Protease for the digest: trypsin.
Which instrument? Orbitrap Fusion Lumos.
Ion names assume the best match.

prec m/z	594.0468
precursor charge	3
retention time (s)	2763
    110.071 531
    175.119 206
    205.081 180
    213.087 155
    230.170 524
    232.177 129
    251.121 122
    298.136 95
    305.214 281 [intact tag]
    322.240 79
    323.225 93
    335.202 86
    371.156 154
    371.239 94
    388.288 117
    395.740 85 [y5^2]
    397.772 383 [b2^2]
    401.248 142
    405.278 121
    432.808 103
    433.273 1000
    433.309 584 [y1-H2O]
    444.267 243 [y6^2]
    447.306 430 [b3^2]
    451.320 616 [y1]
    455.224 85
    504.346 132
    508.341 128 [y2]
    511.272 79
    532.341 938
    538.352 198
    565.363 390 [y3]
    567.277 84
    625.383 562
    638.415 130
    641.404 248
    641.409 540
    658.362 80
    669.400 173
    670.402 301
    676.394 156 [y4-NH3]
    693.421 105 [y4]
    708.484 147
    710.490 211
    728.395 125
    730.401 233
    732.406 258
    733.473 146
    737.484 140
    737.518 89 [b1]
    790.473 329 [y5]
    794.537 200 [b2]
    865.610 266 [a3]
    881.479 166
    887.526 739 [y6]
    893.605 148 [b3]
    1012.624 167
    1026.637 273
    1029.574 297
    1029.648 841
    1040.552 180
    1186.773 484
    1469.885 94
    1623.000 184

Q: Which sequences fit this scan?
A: [TMTpro]-K[TMTpro]GVPPQGGK[TMTpro]
Confidence: 99%